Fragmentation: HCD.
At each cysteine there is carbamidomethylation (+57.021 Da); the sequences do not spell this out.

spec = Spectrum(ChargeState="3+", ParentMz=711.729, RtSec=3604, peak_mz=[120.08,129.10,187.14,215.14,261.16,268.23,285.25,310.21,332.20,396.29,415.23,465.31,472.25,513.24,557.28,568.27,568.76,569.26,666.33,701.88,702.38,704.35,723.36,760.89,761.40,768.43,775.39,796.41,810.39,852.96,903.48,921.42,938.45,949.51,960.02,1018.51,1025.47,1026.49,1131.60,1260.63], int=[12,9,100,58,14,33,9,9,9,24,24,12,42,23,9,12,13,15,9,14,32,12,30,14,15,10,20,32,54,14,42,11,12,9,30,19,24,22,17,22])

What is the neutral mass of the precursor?
First m/z − 1.00728, then × 3: 2132.165 Da.

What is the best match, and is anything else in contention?
TLLTLAFLEIDKAFSSHAR 0.99

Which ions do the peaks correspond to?
187.14 → a2
215.14 → b2
903.48 → y8
796.41 → y14++
960.02 → y17++
1260.63 → y11
775.39 → y7
1018.51 → y9
1131.60 → y10
761.40 → y13++ 13C
852.96 → y15++
760.89 → y13++
704.35 → y6
120.08 → imm. F
310.21 → b3-H2O
557.28 → y5
332.20 → LAF internal

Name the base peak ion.
Ion: a2. m/z: 187.14. Corresponds to the first 2 residues (TL), charge 1+, minus CO.

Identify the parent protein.
Protein phosphatase Mn(2+)-dependent 1K (PPM1K, Q8N3J5), residues 158 to 176.

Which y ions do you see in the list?
y5, y6, y7, y8, y9, y10, y11, y13, y14, y15 and y17.

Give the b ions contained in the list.
b2.